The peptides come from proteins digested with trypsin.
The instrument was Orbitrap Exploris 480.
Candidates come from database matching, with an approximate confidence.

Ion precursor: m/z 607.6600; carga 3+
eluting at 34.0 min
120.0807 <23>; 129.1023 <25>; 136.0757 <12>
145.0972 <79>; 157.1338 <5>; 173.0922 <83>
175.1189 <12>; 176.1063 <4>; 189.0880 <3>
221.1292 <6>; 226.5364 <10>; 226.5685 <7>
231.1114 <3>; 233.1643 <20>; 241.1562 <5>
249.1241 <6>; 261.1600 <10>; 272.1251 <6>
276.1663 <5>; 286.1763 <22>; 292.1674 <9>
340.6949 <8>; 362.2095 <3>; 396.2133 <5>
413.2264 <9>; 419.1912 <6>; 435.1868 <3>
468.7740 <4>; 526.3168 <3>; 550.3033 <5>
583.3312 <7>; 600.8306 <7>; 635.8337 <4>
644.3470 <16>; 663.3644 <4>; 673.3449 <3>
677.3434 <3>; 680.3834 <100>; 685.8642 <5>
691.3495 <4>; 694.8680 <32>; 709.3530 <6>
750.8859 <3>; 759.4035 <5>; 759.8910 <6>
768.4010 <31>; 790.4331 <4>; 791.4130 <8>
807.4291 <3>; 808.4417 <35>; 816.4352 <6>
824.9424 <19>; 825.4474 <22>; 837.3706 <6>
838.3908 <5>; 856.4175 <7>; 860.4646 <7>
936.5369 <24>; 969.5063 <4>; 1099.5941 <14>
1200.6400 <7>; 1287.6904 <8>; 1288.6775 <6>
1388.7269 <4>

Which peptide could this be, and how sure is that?
TALFTSTYKQPGLHTR (prob. 0.99)

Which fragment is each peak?
y1 175.1189
y2 276.1663
y3 413.2264
y5 583.3312
y5++ 292.1674
y6 680.3834
y6++ 340.6949
y7 808.4417
y8 936.5369
y8++ 468.7740
y9 1099.5941
y9++ 550.3033
y10 1200.6400
y10++ 600.8306
y11 1287.6904
y11++ 644.3470
y12 1388.7269
y12++ 694.8680
y13++ 768.4010
y14++ 824.9424
y15++ 860.4646
b2 173.0922
b3 286.1763
y7-H2O 790.4331
y7-NH3 791.4130
y7-NH3++ 396.2133
y11-NH3++ 635.8337
y12-H2O++ 685.8642
y13-H2O++ 759.4035
y13-NH3++ 759.8910
y14-NH3++ 816.4352
a2 145.0972
internal TS 189.0880
internal FT-CO 221.1292
internal FT-H2O 231.1114
internal LF-CO 233.1643
internal FT 249.1241
internal LF 261.1600
internal LFT 362.2095
imm F 120.0807
imm Y 136.0757
y14++ iso1 825.4474

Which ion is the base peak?
It is y6 at m/z 680.3834: the last 6 residues (PGLHTR), charge 1+.